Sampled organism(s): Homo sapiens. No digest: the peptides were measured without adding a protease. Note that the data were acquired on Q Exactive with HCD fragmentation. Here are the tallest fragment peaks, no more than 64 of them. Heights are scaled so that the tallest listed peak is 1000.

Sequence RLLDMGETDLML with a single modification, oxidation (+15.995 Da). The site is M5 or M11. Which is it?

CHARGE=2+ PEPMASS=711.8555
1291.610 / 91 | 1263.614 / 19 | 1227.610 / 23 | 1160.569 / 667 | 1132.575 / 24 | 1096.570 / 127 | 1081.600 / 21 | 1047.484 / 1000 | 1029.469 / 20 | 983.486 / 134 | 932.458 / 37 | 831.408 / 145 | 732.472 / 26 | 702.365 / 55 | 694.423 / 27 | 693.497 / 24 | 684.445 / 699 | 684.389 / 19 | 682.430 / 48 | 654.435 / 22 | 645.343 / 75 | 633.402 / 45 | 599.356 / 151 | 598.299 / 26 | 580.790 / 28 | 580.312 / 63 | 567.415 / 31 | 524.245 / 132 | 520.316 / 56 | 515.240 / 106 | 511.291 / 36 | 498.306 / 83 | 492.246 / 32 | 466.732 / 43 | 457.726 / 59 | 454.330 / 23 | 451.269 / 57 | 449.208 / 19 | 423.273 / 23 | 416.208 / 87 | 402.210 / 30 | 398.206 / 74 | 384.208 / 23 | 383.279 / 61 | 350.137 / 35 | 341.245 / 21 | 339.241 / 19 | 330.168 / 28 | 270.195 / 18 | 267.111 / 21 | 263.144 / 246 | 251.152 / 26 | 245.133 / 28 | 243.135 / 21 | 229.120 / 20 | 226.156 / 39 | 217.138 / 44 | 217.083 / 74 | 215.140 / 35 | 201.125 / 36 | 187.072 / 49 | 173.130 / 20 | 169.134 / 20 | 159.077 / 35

M5, not M11, is consistent with y2 at 263.144, b9 at 1047.484 and b10 at 1160.569. The modified site is M5, giving RLLDM[Oxidation]GETDLML.

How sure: very strong, 99%
Matched peaks: 159.08 (int(GE-CO)) | 187.07 (int(GE)) | 201.13 (int(LD-CO)) | 217.08 (int(TD)) | 229.12 (int(LD)) | 245.13 (y2-H2O) | 263.14 (y2) | 270.20 (b2) | 330.17 (int(TDL)) | 383.28 (b3) | 416.21 (b7++) | 457.73 (b8-H2O++) | 466.73 (b8++) | 498.31 (b4) | 515.24 (b9-H2O++) | 524.25 (b9++) | 580.79 (b10++) | 645.34 (b5) | 702.37 (b6) | 831.41 (b7) | 932.46 (b8) | 983.49 (b9-CH4SO) | 1029.47 (b9-H2O) | 1047.48 (b9) | 1096.57 (b10-CH4SO) | 1132.58 (a10) | 1160.57 (b10) | 1227.61 (b11-CH4SO) | 1263.61 (a11) | 1291.61 (b11)